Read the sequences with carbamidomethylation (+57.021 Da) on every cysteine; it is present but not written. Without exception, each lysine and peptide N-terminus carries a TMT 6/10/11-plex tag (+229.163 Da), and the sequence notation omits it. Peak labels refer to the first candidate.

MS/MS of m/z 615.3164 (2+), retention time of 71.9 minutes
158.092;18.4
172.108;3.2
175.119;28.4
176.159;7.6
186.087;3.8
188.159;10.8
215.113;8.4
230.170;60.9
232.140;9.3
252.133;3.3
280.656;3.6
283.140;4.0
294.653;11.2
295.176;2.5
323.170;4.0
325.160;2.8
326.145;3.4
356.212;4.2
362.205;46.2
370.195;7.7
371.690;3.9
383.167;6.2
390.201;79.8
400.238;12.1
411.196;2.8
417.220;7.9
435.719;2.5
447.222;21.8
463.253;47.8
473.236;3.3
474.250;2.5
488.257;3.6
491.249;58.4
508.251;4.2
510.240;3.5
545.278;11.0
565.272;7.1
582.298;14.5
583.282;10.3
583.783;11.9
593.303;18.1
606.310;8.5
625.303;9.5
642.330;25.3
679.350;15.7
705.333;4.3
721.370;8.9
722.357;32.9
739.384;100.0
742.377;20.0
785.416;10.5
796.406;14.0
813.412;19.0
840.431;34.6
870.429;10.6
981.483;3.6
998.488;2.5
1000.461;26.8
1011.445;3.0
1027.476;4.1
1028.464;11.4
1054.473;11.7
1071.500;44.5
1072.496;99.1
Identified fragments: 158.092 y1-NH3, 175.119 y1, 186.087 internal GQ, 215.113 y2-NH3, 230.170 tag ion, 232.140 y2, 252.133 internal PPG, 283.140 internal PGAG, 323.170 internal PPGA, 362.205 a1, 370.195 y8++, 390.201 b1, 411.196 internal PGAGQ, 417.220 y4, 463.253 a2, 473.236 b2-H2O, 488.257 y5, 491.249 b2, 508.251 internal PPGAGQ, 545.278 y6, 606.310 p-H2O++, 625.303 y7-NH3, 642.330 y7, 722.357 y8-NH3, 739.384 y8, 742.377 b5, 785.416 a6, 813.412 b6, 840.431 y9, 870.429 b7, 998.488 b8
Interpretation: CTPPGAGQGR 99%
Modifications: only the fixed ones | Elemental formula: C47[13C]4H85N16[15N]O16S | Share of listed intensity explained: 63% | Cleavages seen: 9 of 9 | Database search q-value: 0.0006 | Measured neutral mass: 1228.618 Da | Peptide ends: one end was not made by the enzyme

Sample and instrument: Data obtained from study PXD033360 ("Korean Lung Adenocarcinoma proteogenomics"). Sampled organism(s): Homo sapiens. Recorded for this sample: material: lung tissue; clinical group: never-smoker lung adenocarcinoma without EGFR or ALK alteration; extract: tryptic peptides, high-pH reversed-phase fraction, global proteome; fraction: 1. Proteins were digested with trypsin. Instrument used: Q Exactive. Fragmentation used: HCD.